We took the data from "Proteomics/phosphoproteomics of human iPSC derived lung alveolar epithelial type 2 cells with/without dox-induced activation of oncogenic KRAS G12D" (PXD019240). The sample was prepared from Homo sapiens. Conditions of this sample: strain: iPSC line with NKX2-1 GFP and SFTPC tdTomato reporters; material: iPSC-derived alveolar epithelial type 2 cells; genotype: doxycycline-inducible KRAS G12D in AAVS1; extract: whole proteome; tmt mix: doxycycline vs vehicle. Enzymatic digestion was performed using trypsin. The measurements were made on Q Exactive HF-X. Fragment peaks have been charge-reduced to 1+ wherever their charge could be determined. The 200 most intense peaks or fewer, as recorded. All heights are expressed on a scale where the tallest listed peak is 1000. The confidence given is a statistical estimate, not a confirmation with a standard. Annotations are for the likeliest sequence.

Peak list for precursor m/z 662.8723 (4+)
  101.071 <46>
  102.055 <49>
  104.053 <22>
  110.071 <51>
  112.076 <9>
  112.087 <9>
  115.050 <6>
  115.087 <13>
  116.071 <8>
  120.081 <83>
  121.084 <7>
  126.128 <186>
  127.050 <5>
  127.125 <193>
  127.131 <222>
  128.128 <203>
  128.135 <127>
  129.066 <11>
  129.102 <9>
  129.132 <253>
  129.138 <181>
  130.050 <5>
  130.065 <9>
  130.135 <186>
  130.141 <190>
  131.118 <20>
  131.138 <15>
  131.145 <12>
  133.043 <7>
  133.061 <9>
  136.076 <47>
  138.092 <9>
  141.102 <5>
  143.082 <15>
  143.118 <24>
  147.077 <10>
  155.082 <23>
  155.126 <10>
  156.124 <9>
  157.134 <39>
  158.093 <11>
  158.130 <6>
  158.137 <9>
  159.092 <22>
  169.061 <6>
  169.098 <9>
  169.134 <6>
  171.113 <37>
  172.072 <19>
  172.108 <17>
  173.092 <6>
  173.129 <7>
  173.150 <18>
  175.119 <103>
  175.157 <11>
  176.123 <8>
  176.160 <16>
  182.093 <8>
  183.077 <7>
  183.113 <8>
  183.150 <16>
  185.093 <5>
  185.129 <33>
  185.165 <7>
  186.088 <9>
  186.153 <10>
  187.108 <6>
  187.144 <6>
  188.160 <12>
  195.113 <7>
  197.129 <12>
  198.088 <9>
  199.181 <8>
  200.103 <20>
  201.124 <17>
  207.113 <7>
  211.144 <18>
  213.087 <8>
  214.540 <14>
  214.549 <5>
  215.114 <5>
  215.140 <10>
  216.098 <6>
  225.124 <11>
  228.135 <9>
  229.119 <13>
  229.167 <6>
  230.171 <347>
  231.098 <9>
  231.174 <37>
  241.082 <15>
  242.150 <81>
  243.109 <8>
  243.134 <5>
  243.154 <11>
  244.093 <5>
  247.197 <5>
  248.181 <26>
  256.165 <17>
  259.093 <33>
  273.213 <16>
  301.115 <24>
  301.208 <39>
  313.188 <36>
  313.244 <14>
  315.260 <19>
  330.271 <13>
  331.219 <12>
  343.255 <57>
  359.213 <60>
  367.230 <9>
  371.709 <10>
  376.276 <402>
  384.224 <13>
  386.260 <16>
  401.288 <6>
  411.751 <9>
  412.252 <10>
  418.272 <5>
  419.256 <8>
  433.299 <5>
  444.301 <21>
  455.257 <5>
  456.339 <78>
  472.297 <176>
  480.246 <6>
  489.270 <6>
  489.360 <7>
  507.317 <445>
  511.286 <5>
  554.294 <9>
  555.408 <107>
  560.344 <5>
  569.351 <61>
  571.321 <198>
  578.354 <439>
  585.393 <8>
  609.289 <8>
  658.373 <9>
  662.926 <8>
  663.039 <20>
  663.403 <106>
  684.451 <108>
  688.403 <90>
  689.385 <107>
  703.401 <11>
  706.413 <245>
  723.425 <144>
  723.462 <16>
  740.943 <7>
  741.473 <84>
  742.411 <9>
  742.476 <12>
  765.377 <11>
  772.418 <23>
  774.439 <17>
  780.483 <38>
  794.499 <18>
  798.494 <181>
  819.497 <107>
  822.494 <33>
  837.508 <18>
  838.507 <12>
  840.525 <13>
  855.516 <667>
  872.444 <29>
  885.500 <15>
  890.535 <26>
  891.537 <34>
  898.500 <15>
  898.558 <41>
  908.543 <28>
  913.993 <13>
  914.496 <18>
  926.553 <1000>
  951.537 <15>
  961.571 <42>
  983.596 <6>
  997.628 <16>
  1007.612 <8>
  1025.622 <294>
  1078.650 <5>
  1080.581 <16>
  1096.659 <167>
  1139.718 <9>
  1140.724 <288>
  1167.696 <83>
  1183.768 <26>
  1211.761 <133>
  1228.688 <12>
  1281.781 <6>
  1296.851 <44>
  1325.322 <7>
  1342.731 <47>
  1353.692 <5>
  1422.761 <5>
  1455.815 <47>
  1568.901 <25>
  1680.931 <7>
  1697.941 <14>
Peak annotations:
y1 +R: 175.119
y5: 571.321
y9: 1228.688
y10 +N: 1342.731
y11 +L: 1455.815
y12 +L: 1568.901
y13 +E: 1697.941
y14^2 +E: 913.993
b1 +[+229.1629]-E: 359.213
b2 +L: 472.297
b3 +P: 569.351
b5 +PG: 723.425
b6 +V: 822.494
b7 +E: 951.537
b8 +E: 1080.581
y1-NH3: 158.093
y5-NH3: 554.294
a1: 331.219
a2: 444.301
a6: 794.499
parent-H2O^4: 658.373
imm Q: 101.071
imm E: 102.055
imm R-NH3: 112.087
tag ion: 230.171
reporter ion: 126.128
reporter ion: 127.125
reporter ion: 127.131
reporter ion: 128.128
reporter ion: 128.135
reporter ion: 129.132
reporter ion: 129.138
reporter ion: 130.135
reporter ion: 130.141
reporter ion: 131.138
reporter ion: 131.145
y1+i: 176.123
tag ion+i: 231.174
y14^2+i: 914.496
Possible sequences:
1. [+229.1629]-ELPPGVEELLNK[+229.1629]GQDPLADR (highly likely, 90%)
Modifications: a TMT 6/10/11-plex tag on the N-terminus and a TMT 6/10/11-plex tag on K12 | Formula: C111[13C]8H196N28[15N]2O37 | Monoisotopic mass: 2647.4587 Da | Precursor mass error: +0.5 ppm | Share of listed intensity explained: 31% | Bond coverage: 12 of 19 | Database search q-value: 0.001 | Source protein: Major vault protein (MVP, Q14764) | Species: Homo sapiens